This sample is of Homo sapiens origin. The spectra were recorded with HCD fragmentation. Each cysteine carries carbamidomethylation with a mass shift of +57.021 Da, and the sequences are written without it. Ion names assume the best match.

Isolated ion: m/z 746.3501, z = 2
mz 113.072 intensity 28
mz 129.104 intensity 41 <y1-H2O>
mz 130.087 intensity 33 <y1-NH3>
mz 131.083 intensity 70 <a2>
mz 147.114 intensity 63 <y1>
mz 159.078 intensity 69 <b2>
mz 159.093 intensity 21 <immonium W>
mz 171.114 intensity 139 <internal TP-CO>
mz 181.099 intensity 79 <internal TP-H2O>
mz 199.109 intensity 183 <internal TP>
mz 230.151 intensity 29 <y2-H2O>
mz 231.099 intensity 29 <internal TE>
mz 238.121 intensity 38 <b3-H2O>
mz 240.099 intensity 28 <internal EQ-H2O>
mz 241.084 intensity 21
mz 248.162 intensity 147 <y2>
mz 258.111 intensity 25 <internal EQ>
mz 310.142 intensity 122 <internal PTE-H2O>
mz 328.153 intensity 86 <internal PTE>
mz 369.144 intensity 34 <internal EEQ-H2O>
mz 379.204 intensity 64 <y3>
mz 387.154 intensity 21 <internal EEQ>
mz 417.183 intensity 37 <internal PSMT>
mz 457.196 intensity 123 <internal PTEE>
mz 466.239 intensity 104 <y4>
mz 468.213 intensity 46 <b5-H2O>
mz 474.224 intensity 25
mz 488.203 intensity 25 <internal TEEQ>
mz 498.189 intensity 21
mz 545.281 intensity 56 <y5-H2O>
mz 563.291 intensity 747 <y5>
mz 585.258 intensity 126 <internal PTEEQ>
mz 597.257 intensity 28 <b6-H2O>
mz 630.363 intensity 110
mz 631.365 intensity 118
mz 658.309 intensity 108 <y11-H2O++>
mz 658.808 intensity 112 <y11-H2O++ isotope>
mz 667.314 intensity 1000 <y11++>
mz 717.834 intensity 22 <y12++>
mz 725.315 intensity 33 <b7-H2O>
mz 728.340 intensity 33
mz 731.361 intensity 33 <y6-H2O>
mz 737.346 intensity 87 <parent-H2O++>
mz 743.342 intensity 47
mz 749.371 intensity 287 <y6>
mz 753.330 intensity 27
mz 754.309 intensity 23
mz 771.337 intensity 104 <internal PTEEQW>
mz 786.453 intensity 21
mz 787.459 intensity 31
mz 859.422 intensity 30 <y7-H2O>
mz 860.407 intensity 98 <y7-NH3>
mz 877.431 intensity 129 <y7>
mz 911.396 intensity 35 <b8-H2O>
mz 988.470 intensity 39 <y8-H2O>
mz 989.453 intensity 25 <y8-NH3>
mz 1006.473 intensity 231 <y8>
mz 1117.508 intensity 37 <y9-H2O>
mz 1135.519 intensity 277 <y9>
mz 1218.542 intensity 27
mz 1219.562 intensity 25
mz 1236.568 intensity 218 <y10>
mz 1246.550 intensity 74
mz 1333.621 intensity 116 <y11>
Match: GTPTEEQWPSMTK (99%)
Error: +9.7 ppm
Protein: Cyclin-dependent kinase 5 (CDK5, Q00535)
Residues: 220-232
Taxon: Homo sapiens